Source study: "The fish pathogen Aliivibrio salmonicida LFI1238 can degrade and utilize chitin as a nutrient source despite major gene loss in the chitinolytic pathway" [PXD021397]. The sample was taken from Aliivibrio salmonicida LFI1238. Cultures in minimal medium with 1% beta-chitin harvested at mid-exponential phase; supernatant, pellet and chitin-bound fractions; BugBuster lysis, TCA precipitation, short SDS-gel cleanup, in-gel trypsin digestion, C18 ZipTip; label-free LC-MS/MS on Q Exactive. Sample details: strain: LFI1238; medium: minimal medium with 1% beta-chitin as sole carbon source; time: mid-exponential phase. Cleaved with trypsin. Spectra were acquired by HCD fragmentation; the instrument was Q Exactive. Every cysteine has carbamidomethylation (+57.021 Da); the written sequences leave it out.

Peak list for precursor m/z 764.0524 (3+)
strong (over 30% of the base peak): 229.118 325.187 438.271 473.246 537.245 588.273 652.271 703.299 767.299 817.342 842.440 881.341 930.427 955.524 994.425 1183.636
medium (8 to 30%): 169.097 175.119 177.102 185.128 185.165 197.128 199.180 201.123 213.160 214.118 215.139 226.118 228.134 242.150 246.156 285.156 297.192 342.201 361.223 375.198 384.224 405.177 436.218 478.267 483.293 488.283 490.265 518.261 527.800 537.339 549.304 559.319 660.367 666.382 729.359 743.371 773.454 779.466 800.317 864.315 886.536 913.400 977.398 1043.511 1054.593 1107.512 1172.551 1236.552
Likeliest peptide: LAGFEPAGVIVEILNDDGSM[+15.9949]AR (0.99)
Elemental formula: C99H160N26O34S; Precursor error: +1.9 ppm; Matched intensity: 69%; Protein: 3,4-dihydroxy-2-butanone 4-phosphate synthase (ribBA, B6EI98); Position in protein: 153-174; Taxon: Aliivibrio salmonicida; Residues the ladder does not order: L1-A2, F4-E5, P6-G8, G18-M20
Marked peaks: 175.119 [y1]; 185.128 [b2]; 226.118 [int(PAG)]; 228.134 [int(AGV)]; 242.150 [b3]; 246.156 [y2]; 325.187 [int(PAGV)]; 342.201 [int(IVE)]; 405.177 [int(AGFE)]; 438.271 [int(PAGVI)]; 473.246 [y5-CH4SO]; 490.265 [a5]; 518.261 [b5]; 537.245 [y5]; 537.339 [int(PAGVIV)]; 588.273 [y6-CH4SO]; 652.271 [y6]; 703.299 [y7-CH4SO]; 743.371 [b8]; 767.299 [y7]; 817.342 [y8-CH4SO]; 842.440 [b9]; 864.315 [y8-NH3]; 881.341 [y8]; 930.427 [y9-CH4SO]; 955.524 [b10]; 977.398 [y9-NH3]; 994.425 [y9]; 1043.511 [y10-CH4SO]; 1054.593 [b11]; 1107.512 [y10]; 1172.551 [y11-CH4SO]; 1183.636 [b12]; 1236.552 [y11]